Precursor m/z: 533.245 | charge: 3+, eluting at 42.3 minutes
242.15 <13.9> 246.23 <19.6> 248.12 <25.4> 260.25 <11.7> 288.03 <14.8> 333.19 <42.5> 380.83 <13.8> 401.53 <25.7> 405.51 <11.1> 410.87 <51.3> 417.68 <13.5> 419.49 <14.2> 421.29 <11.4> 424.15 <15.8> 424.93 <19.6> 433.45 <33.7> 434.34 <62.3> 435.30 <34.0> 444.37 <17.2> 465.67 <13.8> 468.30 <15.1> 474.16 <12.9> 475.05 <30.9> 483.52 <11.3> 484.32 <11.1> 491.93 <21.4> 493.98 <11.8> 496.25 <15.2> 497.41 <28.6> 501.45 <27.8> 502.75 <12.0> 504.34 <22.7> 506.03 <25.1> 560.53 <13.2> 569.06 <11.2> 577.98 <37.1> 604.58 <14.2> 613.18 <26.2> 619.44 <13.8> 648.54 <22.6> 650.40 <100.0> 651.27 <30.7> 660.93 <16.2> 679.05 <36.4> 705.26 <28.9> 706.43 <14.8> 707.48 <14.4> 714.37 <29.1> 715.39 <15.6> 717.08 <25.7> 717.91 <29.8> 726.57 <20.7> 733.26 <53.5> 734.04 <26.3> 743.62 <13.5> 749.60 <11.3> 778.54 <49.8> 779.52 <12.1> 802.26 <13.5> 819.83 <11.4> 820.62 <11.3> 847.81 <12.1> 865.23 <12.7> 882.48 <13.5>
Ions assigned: {"y2": 248.12, "y5": 650.40, "y6": 778.54, "y7(2+)": 433.45, "y9(2+)": 577.98, "y11(2+)": 679.05, "b2": 242.15, "b4": 444.37, "b6": 733.26, "b7(2+)": 410.87, "b8(2+)": 475.05, "b10(2+)": 619.44, "b12(2+)": 726.57, "y5 iso1": 651.27, "y6 iso1": 779.52}
Sequences that fit:
1. LKSDC[Carbamidomethyl]ESQEC[Carbamidomethyl]ITK (prob. 0.99)
Mods: carbamidomethylation on C5 and carbamidomethylation on C10 | Formula: C63H108N18O26S2 | Calculated monoisotopic mass: 1596.7124 Da | Matched intensity: 36% | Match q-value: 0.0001 | Protein's organism: Bos taurus

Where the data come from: The sample was taken from Bos taurus. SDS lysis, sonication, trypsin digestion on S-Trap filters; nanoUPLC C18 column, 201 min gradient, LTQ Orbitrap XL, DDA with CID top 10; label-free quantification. The protease here was trypsin. Fragmentation type: CID. Expect fragment mass errors of up to 0.5 m/z.